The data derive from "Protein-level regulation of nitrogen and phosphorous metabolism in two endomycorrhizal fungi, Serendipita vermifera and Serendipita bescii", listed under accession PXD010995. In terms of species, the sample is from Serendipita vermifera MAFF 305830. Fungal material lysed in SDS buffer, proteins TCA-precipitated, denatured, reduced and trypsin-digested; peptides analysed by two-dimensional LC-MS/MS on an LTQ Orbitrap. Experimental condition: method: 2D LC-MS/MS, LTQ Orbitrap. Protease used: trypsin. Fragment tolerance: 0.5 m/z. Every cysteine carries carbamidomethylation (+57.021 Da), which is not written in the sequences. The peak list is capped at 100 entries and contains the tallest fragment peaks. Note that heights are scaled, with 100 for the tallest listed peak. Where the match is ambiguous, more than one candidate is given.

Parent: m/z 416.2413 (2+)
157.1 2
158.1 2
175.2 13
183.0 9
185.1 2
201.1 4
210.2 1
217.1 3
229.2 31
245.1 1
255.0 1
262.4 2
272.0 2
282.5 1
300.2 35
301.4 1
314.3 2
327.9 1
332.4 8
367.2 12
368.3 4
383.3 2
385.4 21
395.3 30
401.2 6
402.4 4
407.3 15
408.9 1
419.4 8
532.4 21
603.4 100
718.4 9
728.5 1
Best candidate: LDALPFR 0.98
Error: +3.6 ppm | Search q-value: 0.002 | Precursor neutral mass: 830.468 Da | Stretches of unproven order: P5-F6
What each peak is:
- y5, 603.4
- b3, 300.2
- b2, 229.2
- b4-H2O, 395.3
- y4, 532.4
- a4, 385.4
- p-H2O 2+, 407.3
- y1, 175.2
- y6, 718.4
- y3, 419.4
- y3-H2O, 401.2
- a2, 201.1
- y1-NH3, 158.1